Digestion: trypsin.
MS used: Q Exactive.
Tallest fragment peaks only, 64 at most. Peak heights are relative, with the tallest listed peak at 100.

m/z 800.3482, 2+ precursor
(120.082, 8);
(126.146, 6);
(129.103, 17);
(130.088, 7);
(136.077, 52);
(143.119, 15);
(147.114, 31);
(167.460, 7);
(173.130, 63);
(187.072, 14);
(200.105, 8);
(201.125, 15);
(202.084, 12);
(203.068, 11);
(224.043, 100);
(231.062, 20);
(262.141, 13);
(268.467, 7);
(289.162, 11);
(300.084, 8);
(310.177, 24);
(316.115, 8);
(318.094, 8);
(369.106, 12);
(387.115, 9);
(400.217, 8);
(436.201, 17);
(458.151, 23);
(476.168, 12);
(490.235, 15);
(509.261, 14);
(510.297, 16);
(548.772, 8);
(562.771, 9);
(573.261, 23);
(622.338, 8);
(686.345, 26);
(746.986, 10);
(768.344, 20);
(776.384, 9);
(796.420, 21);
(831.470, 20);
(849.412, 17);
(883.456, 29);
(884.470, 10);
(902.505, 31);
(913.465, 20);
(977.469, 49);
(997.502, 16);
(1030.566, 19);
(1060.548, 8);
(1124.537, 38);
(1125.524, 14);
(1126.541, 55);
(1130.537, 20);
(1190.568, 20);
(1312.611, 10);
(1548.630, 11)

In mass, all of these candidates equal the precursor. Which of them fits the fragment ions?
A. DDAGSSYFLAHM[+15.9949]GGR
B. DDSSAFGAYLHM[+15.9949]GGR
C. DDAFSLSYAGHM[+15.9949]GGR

Answer: B
Matched b and y ions by option: 4 for A, 11 for B and 4 for C.

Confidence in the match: 0.99
Ion assignments:
* 120.082 = F immonium
* 136.077 = Y immonium
* 203.068 = a2
* 231.062 = b2
* 289.162 = y3
* 300.084 = b3-H2O
* 318.094 = b3
* 387.115 = b4-H2O
* 436.201 = y4
* 458.151 = b5-H2O
* 476.168 = b5
* 509.261 = y5-CH4SO
* 562.771 = y10²⁺
* 573.261 = y5
* 686.345 = y6
* 849.412 = y7
* 913.465 = y9-CH4SO
* 977.469 = y9
* 1124.537 = y10